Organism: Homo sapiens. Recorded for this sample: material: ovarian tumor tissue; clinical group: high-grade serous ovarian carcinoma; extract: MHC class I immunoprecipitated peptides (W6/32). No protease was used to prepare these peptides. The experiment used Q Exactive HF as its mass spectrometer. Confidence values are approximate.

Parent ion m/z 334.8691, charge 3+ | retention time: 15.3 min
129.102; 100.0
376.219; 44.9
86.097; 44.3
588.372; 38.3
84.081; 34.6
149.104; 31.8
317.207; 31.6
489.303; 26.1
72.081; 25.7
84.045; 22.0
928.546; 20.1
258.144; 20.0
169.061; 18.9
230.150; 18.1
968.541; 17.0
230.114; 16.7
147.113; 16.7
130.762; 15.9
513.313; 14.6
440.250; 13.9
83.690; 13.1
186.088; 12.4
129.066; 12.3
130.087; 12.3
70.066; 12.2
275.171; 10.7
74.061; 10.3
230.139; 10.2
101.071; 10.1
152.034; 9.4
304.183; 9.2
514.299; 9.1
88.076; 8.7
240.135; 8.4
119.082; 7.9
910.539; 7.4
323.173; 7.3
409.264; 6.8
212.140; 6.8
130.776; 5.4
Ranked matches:
- GQTKVLTQK [99%]
Chemical formula: C43H79N13O14 | Monoisotopic mass: 1001.5869 Da | Error: -1.5 ppm | Share of listed intensity explained: 69% | Backbone bonds with an ion: 6 of 8 | Order taken from the database: G1-Q2, T3-K4
Peak identities:
129.102; 100.0 (y1-H2O)
376.219; 44.9 (y3)
86.097; 44.3 (Imm-L/I)
588.372; 38.3 (y5)
84.081; 34.6 (Imm-K-NH3)
149.104; 31.8 (?)
317.207; 31.6 (?)
489.303; 26.1 (y4)
72.081; 25.7 (Imm-V)
84.045; 22.0 (Imm-Q-NH3)
928.546; 20.1 (y8-NH3)
258.144; 20.0 (y2-NH3)
169.061; 18.9 (b2-NH3)
230.150; 18.1 (int(TK))
968.541; 17.0 (?)
230.114; 16.7 (int(QT))
147.113; 16.7 (y1)
130.762; 15.9 (?)
513.313; 14.6 (?)
440.250; 13.9 (?)
83.690; 13.1 (?)
186.088; 12.4 (b2)
129.066; 12.3 (?)
130.087; 12.3 (y1-NH3)
70.066; 12.2 (?)
275.171; 10.7 (y2)
74.061; 10.3 (y1²⁺)
230.139; 10.2 (?)
101.071; 10.1 (Imm-Q)
152.034; 9.4 (?)
304.183; 9.2 (?)
514.299; 9.1 (b5)
88.076; 8.7 (?)
240.135; 8.4 (?)
119.082; 7.9 (?)
910.539; 7.4 (?)
323.173; 7.3 (?)
409.264; 6.8 (y7²⁺)
212.140; 6.8 (int(TK-H2O))
130.776; 5.4 (?)